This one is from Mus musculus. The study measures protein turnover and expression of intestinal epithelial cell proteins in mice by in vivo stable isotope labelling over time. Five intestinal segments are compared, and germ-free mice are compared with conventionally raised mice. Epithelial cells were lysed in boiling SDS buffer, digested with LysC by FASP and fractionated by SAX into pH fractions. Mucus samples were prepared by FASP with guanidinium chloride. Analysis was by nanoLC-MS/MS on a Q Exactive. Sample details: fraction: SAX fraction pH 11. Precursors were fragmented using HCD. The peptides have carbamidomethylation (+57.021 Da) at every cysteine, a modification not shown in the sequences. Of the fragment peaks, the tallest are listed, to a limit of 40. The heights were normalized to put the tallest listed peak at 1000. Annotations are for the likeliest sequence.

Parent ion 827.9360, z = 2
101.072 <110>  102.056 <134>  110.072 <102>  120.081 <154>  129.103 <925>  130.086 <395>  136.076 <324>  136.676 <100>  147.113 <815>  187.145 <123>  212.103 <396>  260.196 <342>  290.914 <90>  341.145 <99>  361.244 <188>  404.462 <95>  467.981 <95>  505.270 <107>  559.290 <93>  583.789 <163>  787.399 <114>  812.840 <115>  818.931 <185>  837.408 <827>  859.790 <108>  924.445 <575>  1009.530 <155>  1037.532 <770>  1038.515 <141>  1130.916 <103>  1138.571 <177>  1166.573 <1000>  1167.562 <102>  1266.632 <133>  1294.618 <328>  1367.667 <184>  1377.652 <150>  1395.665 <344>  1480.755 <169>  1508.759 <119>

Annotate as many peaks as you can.
101.072 is immonium Q | 102.056 is immonium E | 129.103 is y1-H2O | 130.086 is y1-NH3 | 136.076 is immonium Y | 147.113 is y1 | 260.196 is y2 | 361.244 is y3 | 583.789 is b10²⁺ | 818.931 is precursor-H2O²⁺ | 837.408 is b7 | 924.445 is b8 | 1009.530 is a9 | 1037.532 is b9 | 1138.571 is a10 | 1166.573 is b10 | 1266.632 is a11 | 1294.618 is b11 | 1377.652 is b12-H2O | 1395.665 is b12 | 1480.755 is a13 | 1508.759 is b13

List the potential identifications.
STYRTLDSLEQTIK
Posterior probability: 0.99

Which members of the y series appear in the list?
y1, y2 and y3.

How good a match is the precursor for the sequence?
The deviation from the calculated m/z of 827.9360 is 0.0 ppm.